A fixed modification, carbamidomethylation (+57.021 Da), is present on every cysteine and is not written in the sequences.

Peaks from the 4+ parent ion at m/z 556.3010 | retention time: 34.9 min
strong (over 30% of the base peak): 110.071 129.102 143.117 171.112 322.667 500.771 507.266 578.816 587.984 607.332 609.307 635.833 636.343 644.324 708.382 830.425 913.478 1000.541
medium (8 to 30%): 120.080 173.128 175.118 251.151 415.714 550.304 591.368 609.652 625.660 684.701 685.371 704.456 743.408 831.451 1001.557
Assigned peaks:
110.07: Imm-H
120.08: Imm-F
143.12: a_2
171.11: b_2
175.12: y_1
251.15: IH internal
322.67: y_5++
415.71: y_7++
500.77: y_9++
507.27: y_4
550.30: y_10++
578.82: y_11++
591.37: b_6
607.33: y_12++
609.31: y_18+++
635.83: y_13++
644.32: y_5
684.70: y_20+++
704.46: b_7
708.38: y_21+++
743.41: y_6
830.43: y_7
913.48: y_18++
1000.54: y_9
Assignment: VALIHGITM(ox)GGGVGLSVHGQFR
Posterior probability: 99%
Competing matches: -
Elemental formula: C98H160N30O27S
Calculated monoisotopic mass: 2221.1790 Da
Protein: 3-hydroxyisobutyryl-CoA hydrolase, mitochondrial (HIBCH, Q6NVY1)
Precursor neutral mass: 2221.175 Da

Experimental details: Organism: Homo sapiens. Frag. method: HCD.